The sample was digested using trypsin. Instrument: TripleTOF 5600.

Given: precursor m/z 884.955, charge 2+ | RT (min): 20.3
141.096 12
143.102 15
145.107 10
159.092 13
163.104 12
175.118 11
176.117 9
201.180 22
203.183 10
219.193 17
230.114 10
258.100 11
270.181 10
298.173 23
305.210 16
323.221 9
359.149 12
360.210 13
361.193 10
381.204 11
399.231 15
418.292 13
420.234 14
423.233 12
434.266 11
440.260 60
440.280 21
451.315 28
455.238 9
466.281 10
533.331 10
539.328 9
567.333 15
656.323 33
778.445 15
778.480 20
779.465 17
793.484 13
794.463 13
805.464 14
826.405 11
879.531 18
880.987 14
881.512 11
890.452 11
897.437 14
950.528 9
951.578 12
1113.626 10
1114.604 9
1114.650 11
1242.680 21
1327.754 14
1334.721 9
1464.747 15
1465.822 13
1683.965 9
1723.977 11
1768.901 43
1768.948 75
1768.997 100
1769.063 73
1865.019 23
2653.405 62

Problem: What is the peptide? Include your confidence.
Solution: [Acetyl]-GVVTQEYATPAAVPPAR - 99%

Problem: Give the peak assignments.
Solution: 175.12 is y1; 270.18 is a3; 298.17 is b3; 399.23 is b4; 423.23 is y4-17; 440.26 is y4; 539.33 is y5; 656.32 is b6; 778.45 is y8; 950.53 is y10; 1113.63 is y11

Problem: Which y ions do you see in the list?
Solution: y1, y4, y5, y8, y10 and y11.

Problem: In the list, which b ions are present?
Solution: b3, b4 and b6.

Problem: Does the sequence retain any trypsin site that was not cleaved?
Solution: Missed sites: 0.